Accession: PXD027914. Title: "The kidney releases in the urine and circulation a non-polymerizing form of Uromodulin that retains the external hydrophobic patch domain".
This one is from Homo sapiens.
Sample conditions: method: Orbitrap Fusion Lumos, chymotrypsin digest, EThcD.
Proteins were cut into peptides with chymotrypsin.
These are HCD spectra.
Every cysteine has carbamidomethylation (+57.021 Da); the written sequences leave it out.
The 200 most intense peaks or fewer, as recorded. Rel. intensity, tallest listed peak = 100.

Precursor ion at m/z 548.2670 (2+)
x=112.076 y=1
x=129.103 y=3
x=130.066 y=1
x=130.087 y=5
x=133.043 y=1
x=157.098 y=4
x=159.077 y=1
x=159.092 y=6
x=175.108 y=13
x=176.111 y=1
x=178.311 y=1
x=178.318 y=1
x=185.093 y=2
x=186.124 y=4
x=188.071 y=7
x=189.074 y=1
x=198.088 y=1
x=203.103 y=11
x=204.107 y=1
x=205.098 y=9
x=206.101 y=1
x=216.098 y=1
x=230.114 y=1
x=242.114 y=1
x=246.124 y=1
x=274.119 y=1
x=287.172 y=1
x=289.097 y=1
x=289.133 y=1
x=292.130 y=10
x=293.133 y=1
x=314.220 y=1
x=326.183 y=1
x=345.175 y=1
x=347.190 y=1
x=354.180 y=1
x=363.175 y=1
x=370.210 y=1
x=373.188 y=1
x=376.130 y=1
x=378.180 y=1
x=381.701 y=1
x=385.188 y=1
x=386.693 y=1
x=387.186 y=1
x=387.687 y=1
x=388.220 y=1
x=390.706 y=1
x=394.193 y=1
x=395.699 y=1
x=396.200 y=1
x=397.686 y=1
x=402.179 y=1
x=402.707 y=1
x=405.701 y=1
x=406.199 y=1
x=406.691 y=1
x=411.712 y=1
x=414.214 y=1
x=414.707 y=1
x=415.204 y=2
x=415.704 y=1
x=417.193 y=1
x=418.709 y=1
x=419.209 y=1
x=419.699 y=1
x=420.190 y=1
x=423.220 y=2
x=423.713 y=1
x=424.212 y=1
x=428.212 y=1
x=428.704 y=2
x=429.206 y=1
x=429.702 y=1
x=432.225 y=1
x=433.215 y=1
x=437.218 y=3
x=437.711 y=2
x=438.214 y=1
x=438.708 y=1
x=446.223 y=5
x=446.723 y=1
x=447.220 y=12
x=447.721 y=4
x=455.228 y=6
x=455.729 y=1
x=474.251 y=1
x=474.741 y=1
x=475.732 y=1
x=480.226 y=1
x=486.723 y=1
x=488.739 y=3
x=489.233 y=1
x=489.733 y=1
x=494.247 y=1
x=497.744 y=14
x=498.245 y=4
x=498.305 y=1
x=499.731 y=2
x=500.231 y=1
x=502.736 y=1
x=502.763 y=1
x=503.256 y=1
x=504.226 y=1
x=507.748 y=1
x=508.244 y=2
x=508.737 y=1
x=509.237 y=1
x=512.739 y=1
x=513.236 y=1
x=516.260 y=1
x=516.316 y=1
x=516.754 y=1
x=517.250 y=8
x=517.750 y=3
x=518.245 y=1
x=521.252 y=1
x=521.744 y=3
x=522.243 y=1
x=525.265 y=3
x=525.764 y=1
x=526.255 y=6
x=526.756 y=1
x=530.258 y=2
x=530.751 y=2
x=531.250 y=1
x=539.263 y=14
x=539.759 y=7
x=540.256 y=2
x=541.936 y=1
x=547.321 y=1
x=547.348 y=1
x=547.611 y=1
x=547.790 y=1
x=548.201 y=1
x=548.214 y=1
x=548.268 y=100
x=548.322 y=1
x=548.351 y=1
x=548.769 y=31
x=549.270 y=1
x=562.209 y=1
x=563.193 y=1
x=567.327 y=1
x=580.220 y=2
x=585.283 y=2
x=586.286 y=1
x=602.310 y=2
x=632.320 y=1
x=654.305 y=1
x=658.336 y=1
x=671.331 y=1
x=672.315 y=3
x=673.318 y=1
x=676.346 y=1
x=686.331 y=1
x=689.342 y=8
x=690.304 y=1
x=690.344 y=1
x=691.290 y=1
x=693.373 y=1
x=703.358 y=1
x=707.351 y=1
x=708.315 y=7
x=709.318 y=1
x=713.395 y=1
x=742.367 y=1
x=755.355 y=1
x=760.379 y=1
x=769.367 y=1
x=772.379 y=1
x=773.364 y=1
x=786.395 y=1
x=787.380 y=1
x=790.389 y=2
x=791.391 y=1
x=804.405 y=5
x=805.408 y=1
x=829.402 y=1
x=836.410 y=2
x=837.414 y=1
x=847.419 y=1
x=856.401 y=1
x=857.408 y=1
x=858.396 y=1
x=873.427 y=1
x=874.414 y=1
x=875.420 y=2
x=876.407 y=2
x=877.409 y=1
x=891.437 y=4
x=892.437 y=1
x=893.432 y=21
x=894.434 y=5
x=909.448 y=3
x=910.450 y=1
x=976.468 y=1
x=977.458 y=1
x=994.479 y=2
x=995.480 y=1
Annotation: y1 at 205.098 | y2 at 292.130 | y3 at 420.190 | y4 at 580.220 | y5 at 708.315 | y6 at 836.410 | y6++ at 418.709 | y7 at 893.432 | y7++ at 447.220 | y8 at 994.479 | y8++ at 497.744 | b2 at 203.103 | b4 at 388.220 | b5 at 516.316 | b6 at 676.346 | b7 at 804.405 | b7++ at 402.707 | b8 at 891.437 | b8++ at 446.223 | y2-H2O at 274.119 | y3-H2O at 402.179 | y4-H2O at 562.209 | y4-NH3 at 563.193 | y5-H2O at 690.304 | y5-NH3 at 691.290 | y7-H2O at 875.420 | y7-NH3 at 876.407 | y7-NH3++ at 438.708 | y8-H2O at 976.468 | y8-NH3 at 977.458 | y8-H2O++ at 488.739 | y8-NH3++ at 489.233 | b2-H2O at 185.093 | b3-H2O at 242.114 | b4-H2O at 370.210 | b5-H2O at 498.305 | b6-H2O at 658.336 | b7-H2O at 786.395 | b7-NH3 at 787.380 | b7-NH3++ at 394.193 | b8-H2O at 873.427 | b8-NH3 at 874.414 | b8-H2O++ at 437.218 | b8-NH3++ at 437.711 | a2 at 175.108 | precursor-H2O++ at 539.263 | precursor++ at 548.268 | internal TG at 159.077 | internal GK at 186.124 | internal QS-H2O at 198.088 | internal QS at 216.098 | internal TGK at 287.172 | internal CQ at 289.097 | internal KC at 289.133 | internal GKK at 314.220 | internal CQS at 376.130 | internal KCQ at 417.193 | internal GKKC at 474.251 | internal KCQS at 504.226 | imm(C(cam)) at 133.043 | imm(W) at 159.092 | a2 isotope at 176.111 | b2 isotope at 204.107 | y1 isotope at 206.101 | y2 isotope at 293.133 | y6++ isotope at 419.209 | b8-NH3++ isotope at 438.214 | b8++ isotope at 446.723 | y7++ isotope at 447.721 | y8-NH3++ isotope at 489.733 | y8++ isotope at 498.245 | precursor++ isotope at 548.769 | precursor++ 2nd isotope at 549.270 | y5 isotope at 709.318 | b7 isotope at 805.408 | y6 isotope at 837.414 | y7-NH3 isotope at 877.409 | b8 isotope at 892.437 | y7 isotope at 894.434 | y8 isotope at 995.480
Best hit: TTGKKCQSW [secure]
Mods: only the fixed ones; Elemental formula: C46H74N14O15S; Calculated mass: 1094.5179 Da; Mass error: +1.4 ppm; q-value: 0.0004; Taxon: Homo sapiens; Observed mass: 1094.519 Da; Order not fixed by the main ion series: none